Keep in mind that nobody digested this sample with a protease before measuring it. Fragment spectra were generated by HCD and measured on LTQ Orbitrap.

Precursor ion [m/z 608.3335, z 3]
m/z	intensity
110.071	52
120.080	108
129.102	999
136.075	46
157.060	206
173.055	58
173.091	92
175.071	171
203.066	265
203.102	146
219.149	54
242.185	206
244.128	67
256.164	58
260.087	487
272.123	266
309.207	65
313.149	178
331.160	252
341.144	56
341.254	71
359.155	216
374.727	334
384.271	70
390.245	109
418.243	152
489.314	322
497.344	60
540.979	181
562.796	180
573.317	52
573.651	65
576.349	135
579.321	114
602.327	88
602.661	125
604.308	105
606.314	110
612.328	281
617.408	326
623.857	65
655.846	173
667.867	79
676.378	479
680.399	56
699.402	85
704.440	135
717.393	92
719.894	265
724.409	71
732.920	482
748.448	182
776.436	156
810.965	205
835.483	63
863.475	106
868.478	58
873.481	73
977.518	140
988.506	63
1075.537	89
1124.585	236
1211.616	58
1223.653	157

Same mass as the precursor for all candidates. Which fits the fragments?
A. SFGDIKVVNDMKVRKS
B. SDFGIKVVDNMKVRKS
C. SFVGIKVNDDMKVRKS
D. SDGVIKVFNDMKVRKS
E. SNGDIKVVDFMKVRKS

D, SDGVIKVFNDMKVRKS.

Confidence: secure, 99%
Peak identities:
- 390.25: y3
- 489.31: y4
- 617.41: y5
- 309.21: y5 2+
- 748.45: y6
- 374.73: y6 2+
- 863.48: y7
- 977.52: y8
- 1124.59: y9
- 562.80: y9 2+
- 1223.65: y10
- 612.33: y10 2+
- 676.38: y11 2+
- 732.92: y12 2+
- 810.97: y14 2+
- 540.98: y14 3+
- 868.48: y15 2+
- 579.32: y15 3+
- 203.07: b2
- 260.09: b3
- 359.16: b4
- 699.40: b7
- 1075.54: b10
- 667.87: y11-NH3 2+
- 724.41: y12-NH3 2+
- 341.14: b4-H2O
- 175.07: a2
- 331.16: a4
- 602.33: prec-H2O 3+
- 602.66: prec-NH3 3+
- 173.06: int(DG)
- 242.19: int(IK)
- 272.12: int(DGV)
- 341.25: int(VIK)
- 384.27: int(KVR)
- 120.08: immonium F